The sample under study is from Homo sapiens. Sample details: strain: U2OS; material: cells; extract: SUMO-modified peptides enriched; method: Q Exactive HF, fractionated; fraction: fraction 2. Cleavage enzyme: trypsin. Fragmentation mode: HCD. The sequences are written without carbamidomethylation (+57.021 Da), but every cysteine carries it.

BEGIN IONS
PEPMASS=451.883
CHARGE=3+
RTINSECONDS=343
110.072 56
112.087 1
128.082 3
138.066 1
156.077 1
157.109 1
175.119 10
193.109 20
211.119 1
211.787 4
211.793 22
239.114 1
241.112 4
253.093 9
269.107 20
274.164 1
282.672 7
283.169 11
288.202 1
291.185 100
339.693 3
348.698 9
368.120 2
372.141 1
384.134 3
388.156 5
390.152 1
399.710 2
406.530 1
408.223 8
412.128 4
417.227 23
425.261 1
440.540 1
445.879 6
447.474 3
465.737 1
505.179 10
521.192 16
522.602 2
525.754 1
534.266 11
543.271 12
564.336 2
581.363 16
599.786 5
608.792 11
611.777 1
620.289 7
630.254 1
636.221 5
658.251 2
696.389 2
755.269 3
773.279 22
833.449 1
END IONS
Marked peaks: 175.119: y1 +R; 288.202: y2 +L; 581.363: y4 +HR; 291.185: y4(2+); 696.389: y5 +N(deam); 348.698: y5(2+); 833.449: y6 +H; 417.227: y6(2+); 543.271: y8(2+) +HD; 608.792: y9(2+) +M; 269.107: b2 +HM; 521.192: b4 +HD; 658.251: b5 +H; 773.279: b6 +N(deam); 157.109: y1-H2O; 564.336: y4-NH3; 282.672: y4-NH3(2+); 465.737: y7-H2O(2+); 534.266: y8-H2O(2+); 599.786: y9-H2O(2+); 388.156: b3-H2O; 755.269: b6-H2O; 241.112: a2; 630.254: a5; 445.879: p-H2O(3+); 253.093: internal HD; 368.120: internal DHN(deam); 384.134: internal MHD; 390.152: internal HDH; 505.179: internal HDHN(deam); 110.072: Imm-H; 112.087: Imm-R-NH3
Matches:
1. HMHDHN(deam)HRLR - very high
Modifications: deamidation on N6
Calculated mass: 1352.6269 Da
Backbone bonds with an ion: 7 of 9
Protein match: Zinc transporter ZIP10 (SLC39A10, Q9ULF5)
Protein positions: 170-179
Protein's organism: Homo sapiens
Order taken from the database: H3-D4, H7-R8